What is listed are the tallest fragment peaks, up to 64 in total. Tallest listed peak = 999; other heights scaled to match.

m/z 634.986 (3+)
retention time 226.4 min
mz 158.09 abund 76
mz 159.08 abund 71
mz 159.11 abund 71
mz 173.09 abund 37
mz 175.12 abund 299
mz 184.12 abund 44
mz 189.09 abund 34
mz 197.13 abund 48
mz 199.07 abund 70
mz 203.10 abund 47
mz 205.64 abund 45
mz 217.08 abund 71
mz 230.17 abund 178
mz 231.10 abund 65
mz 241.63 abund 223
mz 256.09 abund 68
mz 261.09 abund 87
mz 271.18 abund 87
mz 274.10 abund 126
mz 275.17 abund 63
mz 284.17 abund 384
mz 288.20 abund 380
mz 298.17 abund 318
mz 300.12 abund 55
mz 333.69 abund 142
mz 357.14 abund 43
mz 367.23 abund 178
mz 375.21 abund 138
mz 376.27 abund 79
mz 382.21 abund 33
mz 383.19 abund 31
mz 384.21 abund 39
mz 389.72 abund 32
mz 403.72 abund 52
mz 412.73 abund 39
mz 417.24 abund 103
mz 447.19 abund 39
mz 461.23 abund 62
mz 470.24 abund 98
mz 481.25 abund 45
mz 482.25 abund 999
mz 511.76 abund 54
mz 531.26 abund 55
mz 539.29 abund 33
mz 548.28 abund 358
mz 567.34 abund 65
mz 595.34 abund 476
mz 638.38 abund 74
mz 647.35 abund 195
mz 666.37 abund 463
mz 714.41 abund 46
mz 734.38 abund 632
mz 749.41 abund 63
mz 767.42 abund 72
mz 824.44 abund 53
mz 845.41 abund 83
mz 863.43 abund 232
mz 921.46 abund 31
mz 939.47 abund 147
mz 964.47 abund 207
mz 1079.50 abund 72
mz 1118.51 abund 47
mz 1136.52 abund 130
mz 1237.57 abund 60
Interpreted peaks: y1 175.12 | y2 288.20 | y3 417.24 | y4 548.28 | y5 647.35 | y6 734.38 | y7 863.43 | y8 964.47 | y9 1079.50 | y10 1136.52 | y11 1237.57 | b1 367.23 | b1²⁺ 184.12 | b2 482.25 | b2²⁺ 241.63 | b3 595.34 | b3²⁺ 298.17 | b4 666.37 | b4²⁺ 333.69 | b5 767.42 | b5²⁺ 384.21 | b6 824.44 | b6²⁺ 412.73 | b7 939.47 | b7²⁺ 470.24 | y1-NH3 158.09 | y2-NH3 271.18 | y4-NH3 531.26 | y7-H2O 845.41 | y10-H2O 1118.51 | b5-H2O 749.41 | b5-H2O²⁺ 375.21 | b6-H2O²⁺ 403.72 | b7-H2O 921.46 | b7-H2O²⁺ 461.23 | b8-H2O²⁺ 511.76 | a3 567.34 | a4 638.38 | internal TG 159.08 | internal AT 173.09 | internal DT-CO 189.09 | internal DT-H2O 199.07 | internal TE-CO 203.10 | internal DT 217.08 | internal TE 231.10 | internal TGD-H2O 256.09 | internal ME 261.09 | internal TGD 274.10 | internal ESVM 447.19 | cleaved tag 230.17
Matches:
* (tmt)-HDLATGDTESVMELR [0.99]
Molecular formula: C76[13C]4H132N21[15N]O29S; Explained intensity: 88%; Bonds covered: 14 of 14; Species: Chlamydomonas reinhardtii; Measured neutral mass: 1901.936 Da; Order taken from the database: none

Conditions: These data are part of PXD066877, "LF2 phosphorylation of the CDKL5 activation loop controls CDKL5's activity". The biological source of the sample is Chlamydomonas reinhardtii. Experimental condition: method: TMT 6-plex, Q Exactive Plus. The protease here was trypsin. Frag. method: HCD.